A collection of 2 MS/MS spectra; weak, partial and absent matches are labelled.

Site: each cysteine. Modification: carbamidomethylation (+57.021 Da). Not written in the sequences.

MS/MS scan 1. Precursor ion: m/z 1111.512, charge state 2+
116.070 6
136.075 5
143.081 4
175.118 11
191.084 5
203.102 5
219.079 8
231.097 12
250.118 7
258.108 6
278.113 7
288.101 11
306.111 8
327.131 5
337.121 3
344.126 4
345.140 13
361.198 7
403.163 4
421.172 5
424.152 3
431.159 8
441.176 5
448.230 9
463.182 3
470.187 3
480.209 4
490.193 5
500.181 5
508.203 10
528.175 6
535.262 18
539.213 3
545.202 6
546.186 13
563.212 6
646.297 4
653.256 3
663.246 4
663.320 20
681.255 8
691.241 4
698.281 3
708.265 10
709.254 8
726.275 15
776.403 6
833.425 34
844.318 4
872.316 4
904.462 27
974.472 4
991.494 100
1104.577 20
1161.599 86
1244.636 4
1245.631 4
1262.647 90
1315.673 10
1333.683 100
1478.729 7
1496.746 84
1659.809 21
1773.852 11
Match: SMSE(me)NYYATGLSAGIQSSWR
Reliability: 45%
Other contenders: SMSE(me)NYYATGISAGIQSSWR [45%]
These differ only by I and L, which have the same mass.
Observed mass: 2221.009 Da
Fragment annotation (best match): 1333.68 [y(13)] | 991.49 [y(9)] | 1262.65 [y(12)] | 1161.60 [y(11)] | 1496.75 [y(14)] | 833.43 [y(7)] | 904.46 [y(8)] | 1659.81 [y(15)] | 1104.58 [y(10)] | 663.32 [y(5)] | 535.26 [y(4)] | 726.28 [b(6)] | 546.19 [b(5)-NH3] | 345.14 [internal SE(me)N] | 231.10 [internal SE(me)] | 288.10 [b(3)-H2O] | 1773.85 [y(16)] | 175.12 [y(1)] | 708.27 [b(6)-H2O] | 508.20 [internal SE(me)NY] | 1315.67 [y(13)-H2O] | 448.23 [y(3)] | 431.16 [b(4)-H2O] | 709.25 [b(6)-NH3] | 219.08 [b(2)] | 306.11 [b(3)] | 278.11 [a(3)] | 1478.73 [y(14)-H2O] | 361.20 [y(2)] | 545.20 [b(5)-H2O] | 563.21 [b(5)] | 776.40 [y(6)] | 258.11 [internal E(me)N] | 136.08 [Imm-Y] | 191.08 [a(2)] | 421.17 [internal E(me)NY] | 327.13 [internal YY] | 441.18 [internal NYY] | 203.10 [internal SE(me)-CO] | 872.32 [b(7)-NH3] | 403.16 [internal E(me)NY-H2O] | 1245.63 [y(12)-NH3] | 646.30 [y(5)-NH3] | 1244.64 [y(12)-H2O] | 974.47 [y(9)-NH3] | 698.28 [a(6)]

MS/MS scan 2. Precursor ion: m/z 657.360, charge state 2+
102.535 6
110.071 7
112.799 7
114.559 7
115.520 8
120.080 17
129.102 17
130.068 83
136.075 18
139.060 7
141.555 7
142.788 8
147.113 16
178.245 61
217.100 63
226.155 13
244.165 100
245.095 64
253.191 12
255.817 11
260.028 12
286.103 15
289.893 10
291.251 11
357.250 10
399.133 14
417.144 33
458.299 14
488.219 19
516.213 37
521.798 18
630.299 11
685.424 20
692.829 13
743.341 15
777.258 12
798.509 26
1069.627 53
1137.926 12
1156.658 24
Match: (+26)-MSDGVLNITLPK
Reliability: 80%
Other contenders: something unlisted [20%]
Observed mass: 1312.705 Da
Fragment annotation: 244.17 [y(2)] | 130.07 [a(1)] | 245.10 [b(2)] | 217.10 [a(2)] | 1069.63 [y(10)] | 516.21 [b(5)] | 417.14 [b(4)] | 798.51 [y(7)] | 1156.66 [y(11)] | 685.42 [y(6)] | 488.22 [a(5)] | 129.10 [y(1)-H2O] | 147.11 [y(1)] | 743.34 [b(7)] | 458.30 [y(4)] | 399.13 [b(4)-H2O] | 226.16 [y(2)-H2O] | 357.25 [y(3)]

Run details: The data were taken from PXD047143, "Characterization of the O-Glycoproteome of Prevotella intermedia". The biological material was derived from Prevotella intermedia ATCC 25611 = DSM 20706. Sample details: strain: ATCC 25611. The protease here was trypsin. Spectra from Orbitrap Fusion Lumos.